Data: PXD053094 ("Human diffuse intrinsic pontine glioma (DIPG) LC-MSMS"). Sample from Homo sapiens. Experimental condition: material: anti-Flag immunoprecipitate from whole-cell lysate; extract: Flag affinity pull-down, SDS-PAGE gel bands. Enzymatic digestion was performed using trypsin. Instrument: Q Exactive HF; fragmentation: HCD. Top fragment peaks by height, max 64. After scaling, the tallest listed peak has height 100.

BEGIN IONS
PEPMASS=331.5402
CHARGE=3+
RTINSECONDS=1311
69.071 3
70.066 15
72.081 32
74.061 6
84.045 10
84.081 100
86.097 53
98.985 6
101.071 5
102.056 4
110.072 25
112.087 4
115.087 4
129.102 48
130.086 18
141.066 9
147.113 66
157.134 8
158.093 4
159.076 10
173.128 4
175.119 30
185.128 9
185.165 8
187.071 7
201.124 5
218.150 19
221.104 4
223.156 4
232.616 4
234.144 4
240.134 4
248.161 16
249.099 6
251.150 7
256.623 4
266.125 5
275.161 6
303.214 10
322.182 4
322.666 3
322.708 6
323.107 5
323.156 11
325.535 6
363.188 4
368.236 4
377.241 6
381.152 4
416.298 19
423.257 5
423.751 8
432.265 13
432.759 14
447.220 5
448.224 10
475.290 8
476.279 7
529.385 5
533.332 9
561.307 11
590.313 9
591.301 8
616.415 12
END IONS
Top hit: KQ(-nh3)HSLLKR (prob. 75%)
Measured neutral mass: 991.599 Da
Interpreted peaks:
y1: 175.119
y2: 303.214
y3: 416.298
y4: 529.385
y5: 616.415
y6 2+: 377.241
y7 2+: 432.759
b2: 240.134
b4 2+: 232.616
y1-NH3: 158.093
y6-H2O 2+: 368.236
y7-H2O 2+: 423.751
p-H2O 3+: 325.535
K-NH3 immonium: 84.081
L/I immonium: 86.097
H immonium: 110.072
R-NH3 immonium: 112.087